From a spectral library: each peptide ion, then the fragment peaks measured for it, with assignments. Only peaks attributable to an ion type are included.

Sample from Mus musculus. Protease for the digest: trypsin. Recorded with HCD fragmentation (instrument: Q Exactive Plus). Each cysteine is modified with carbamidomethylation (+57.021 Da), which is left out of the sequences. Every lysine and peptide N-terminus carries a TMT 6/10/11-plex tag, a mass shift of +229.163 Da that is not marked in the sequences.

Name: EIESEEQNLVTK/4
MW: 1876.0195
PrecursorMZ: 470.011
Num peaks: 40
101.071 5 immonium Q
102.055 32 immonium E
189.087 4 ES-CO internal
199.071 6 ES-H2O internal
200.139 5 NL-CO internal
217.082 7 ES internal
228.134 2 NL internal
230.159 1 y2-H2O++
230.170 27 cleaved tag
239.165 1 y2++
240.097 16 EQ-H2O internal
243.108 8 QN internal
258.108 4 EQ internal
328.114 1 ESE-H2O internal
331.218 9 a1
346.124 2 ESE internal
354.140 8 EQN-H2O internal
356.191 1 QNL internal
359.212 42 b1
359.247 1 y1-NH3
372.151 4 EQN internal
376.275 29 y1
387.150 1 EEQ internal
444.302 11 a2
459.312 4 y2-H2O
472.296 42 b2
477.322 100 y2
558.380 4 y3-H2O
573.345 6 a3
576.391 26 y3
601.339 24 b3
670.360 8 b4-H2O
688.369 13 b4
689.473 2 y4
799.402 6 b5-H2O
803.515 3 y5
817.411 14 b5
928.435 2 b6-H2O
946.453 7 b6
1074.503 3 b7
ID confidence: 0.99

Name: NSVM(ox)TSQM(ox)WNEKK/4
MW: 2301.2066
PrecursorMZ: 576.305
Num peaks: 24
101.071 13 immonium Q
159.091 19 immonium W
230.169 100 cleaved tag
344.211 15 b1
367.269 28 y2++
376.274 39 y1
403.250 9 a2
413.234 9 b2-H2O
431.243 77 b2
431.790 23 y3++
480.299 7 y4-NH3++
488.811 54 y4++
512.301 9 b3-H2O
530.312 93 b3
573.338 9 y5-NH3++
581.850 61 y5++
613.348 14 b4-CH4SO
623.368 42 y6-CH4SO++
655.365 14 y6++
677.346 25 b4
687.398 23 y7-CH4SO++
710.883 7 y7-NH3++
719.396 7 y7++
778.395 6 b5
ID confidence: 0.99

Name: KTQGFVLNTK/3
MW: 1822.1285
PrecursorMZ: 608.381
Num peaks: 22
120.080 16 immonium F
230.169 100 cleaved tag
294.218 3 b1++
376.274 33 y1
408.770 22 b3++
437.280 38 b4++
477.322 24 y2
510.814 68 b5++
560.347 36 b6++
587.426 6 b1
591.364 39 y3
602.377 2 precursor-H2O+++
602.707 13 precursor-NH3+++
616.889 13 b7++
673.910 12 b8++
704.446 32 y4
803.517 6 y5
873.548 2 b4
992.622 3 a5
1007.604 3 y7
1020.618 2 b5
1119.687 3 b6
ID confidence: 0.99

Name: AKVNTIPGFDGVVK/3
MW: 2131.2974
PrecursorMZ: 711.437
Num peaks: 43
120.081 6 immonium F
155.081 15 PG internal
230.169 32 cleaved tag
272.124 1 DGV internal
273.211 2 a1
301.206 4 b1
302.148 5 PGF internal
320.123 2 GFD internal
329.736 5 b2++
376.274 39 y1
379.269 5 b3++
417.175 14 PGFD internal
436.290 43 b4++
474.197 4 PGFDG internal
475.342 40 y2
477.809 16 b5-H2O++
486.814 100 b5++
515.300 2 y8-H2O++
524.304 10 y8++
534.351 7 b6-H2O++
543.356 49 b6++
573.263 5 PGFDGV internal
574.410 5 y3
620.394 7 b8++
630.471 1 a2
631.432 41 y4
658.462 6 b2
729.536 1 a3
746.458 13 y5
751.441 4 b10++
757.531 3 b3
779.947 2 b11++
871.575 10 b4
893.530 4 y6
944.627 7 a5
950.546 12 y7
954.609 4 b5-H2O
972.619 15 b5
1029.583 2 y8-H2O
1047.599 45 y8
1057.710 8 a6
1067.688 2 b6-H2O
1085.704 8 b6
ID confidence: 0.99

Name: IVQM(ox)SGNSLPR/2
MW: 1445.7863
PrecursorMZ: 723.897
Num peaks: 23
112.087 2 immonium R-NH3
158.092 4 y1-NH3
175.118 8 y1
230.169 45 cleaved tag
255.144 12 y2-NH3
272.171 7 y2
315.258 18 a1
343.253 23 b1
385.255 3 y3
414.327 8 a2
442.321 11 b2
542.385 5 a3
570.380 8 b3
643.349 6 y6
653.416 6 b4-CH4SO
691.898 100 precursor-CH4SO++
730.381 5 y7
797.471 2 b6-CH4SO
813.418 5 y8-CH4SO
911.507 2 b7-CH4SO
941.474 6 y9-CH4SO
998.542 4 b8-CH4SO
1040.544 14 y10-CH4SO
ID confidence: 0.99